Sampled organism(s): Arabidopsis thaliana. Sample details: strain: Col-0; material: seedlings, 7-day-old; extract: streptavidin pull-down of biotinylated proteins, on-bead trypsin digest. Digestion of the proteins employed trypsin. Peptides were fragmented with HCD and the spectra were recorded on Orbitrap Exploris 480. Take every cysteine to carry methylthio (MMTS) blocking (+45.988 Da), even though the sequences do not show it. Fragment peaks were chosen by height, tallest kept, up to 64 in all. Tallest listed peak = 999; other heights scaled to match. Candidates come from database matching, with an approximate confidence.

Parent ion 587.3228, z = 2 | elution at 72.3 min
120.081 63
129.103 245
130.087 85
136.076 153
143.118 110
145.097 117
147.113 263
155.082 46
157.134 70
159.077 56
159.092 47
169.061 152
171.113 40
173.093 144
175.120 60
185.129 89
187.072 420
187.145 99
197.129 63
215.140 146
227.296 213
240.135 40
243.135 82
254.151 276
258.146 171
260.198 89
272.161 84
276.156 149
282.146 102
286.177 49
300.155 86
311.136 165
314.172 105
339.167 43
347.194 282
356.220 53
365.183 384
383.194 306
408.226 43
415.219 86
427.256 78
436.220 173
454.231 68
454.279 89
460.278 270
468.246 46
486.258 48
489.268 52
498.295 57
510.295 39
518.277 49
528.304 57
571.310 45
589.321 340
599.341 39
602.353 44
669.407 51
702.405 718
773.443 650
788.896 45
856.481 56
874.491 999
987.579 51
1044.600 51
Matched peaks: 147.11: y1 | 276.16: y2 | 347.19: y3 | 460.28: y4 | 589.32: y5 | 702.41: y6 | 773.44: y7 | 874.49: y8 | 987.58: y9 | 1044.60: y10 | 187.07: b2 | 300.16: b3 | 129.10: y1-H2O | 130.09: y1-NH3 | 258.15: y2-H2O | 571.31: y5-H2O | 856.48: y8-H2O | 169.06: b2-H2O | 282.15: b3-H2O | 383.19: b4-H2O | 454.23: b5-H2O | 159.08: a2 | 272.16: a3 | 143.12: int(GI-CO) | 145.10: int(TA-CO) | 155.08: int(TA-H2O) | 157.13: int(AL-CO) | 171.11: int(GI) | 173.09: int(TA) | 185.13: int(AL) | 187.15: int(IT-CO) | 197.13: int(IT-H2O) | 215.14: int(IT) | 243.14: int(LE) | 286.18: int(ITA) | 314.17: int(ALE) | 356.22: int(LEL) | 415.22: int(TALE) | 427.26: int(ALEL)
Peptide call: EGITALELAEK - 0.99
Modified residues: none | Theoretical neutral mass: 1172.6289 Da | Error: +1.9 ppm | Explained intensity: 75% | Backbone bonds with an ion: 10 of 10 | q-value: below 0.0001 | Measured neutral mass: 1172.631 Da